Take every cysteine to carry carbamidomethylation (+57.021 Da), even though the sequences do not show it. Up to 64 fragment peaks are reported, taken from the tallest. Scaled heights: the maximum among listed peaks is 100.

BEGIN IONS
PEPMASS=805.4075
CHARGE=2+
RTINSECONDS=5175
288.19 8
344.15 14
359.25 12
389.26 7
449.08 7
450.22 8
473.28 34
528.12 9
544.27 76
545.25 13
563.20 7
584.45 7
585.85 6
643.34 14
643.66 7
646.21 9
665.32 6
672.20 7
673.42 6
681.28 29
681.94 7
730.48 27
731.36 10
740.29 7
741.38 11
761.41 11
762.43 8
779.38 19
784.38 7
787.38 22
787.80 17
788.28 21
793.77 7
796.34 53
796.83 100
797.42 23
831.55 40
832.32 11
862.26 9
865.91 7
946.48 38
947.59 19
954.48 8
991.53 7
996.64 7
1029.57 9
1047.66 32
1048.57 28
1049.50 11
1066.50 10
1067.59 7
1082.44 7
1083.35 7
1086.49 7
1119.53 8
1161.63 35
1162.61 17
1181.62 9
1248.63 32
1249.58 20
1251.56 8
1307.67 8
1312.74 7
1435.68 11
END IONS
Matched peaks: 288.19 [y(2) +LR]; 359.25 [y(3) +A]; 473.28 [y(4) +N]; 544.27 [y(5) +A]; 643.34 [y(6) +V]; 730.48 [y(7) +S]; 831.55 [y(8) +T]; 946.48 [y(9) +D]; 1047.66 [y(10) +T]; 1161.63 [y(11) +N]; 1248.63 [y(12) +S]; 681.28 [y(13)^2 +L]; 563.20 [b(5)]; 779.38 [b(7) +TD]; 1066.50 [b(10) +TSV]; 1251.56 [b(12) +AN]; 1435.68 [b(14) +AL]; 1029.57 [y(10)-H2O]; 344.15 [b(3)-H2O]; 646.21 [b(6)-H2O]; 761.41 [b(7)-H2O]; 1119.53 [b(11)-H2O]; 796.83 [p-H2O^2]; 731.36 [y(7) isotope]; 947.59 [y(9) isotope]; 1067.59 [b(10) isotope]; 1162.61 [y(11) isotope]; 1249.58 [y(12) isotope]
First choice: FTLSNTDTSVANALR
Conf.: almost certain
Elemental formula: C68H112N20O25 | Calculated monoisotopic mass: 1608.8107 Da | Share of listed intensity explained: 62% | Cleavages seen: 13 of 14 | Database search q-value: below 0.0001 | Source protein: DNA-directed RNA polymerase RpoA/D/Rpb3-type domain-containing protein (AB1Y20_001047, A0AB34K6L3) | Species: Prymnesium parvum

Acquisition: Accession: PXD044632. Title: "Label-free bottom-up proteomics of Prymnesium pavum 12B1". In terms of species, the sample is from Prymnesium parvum. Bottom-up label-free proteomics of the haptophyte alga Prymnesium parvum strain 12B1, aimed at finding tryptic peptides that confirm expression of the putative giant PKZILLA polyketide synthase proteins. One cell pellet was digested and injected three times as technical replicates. Sample conditions: strain: 12B1; material: lyophilized cell pellet; extract: tryptic peptides (urea/SDS lysate). Cleaved with trypsin. Acquired on Orbitrap Fusion with CID. Fragments were measured at unit resolution, so match them within 0.5 m/z.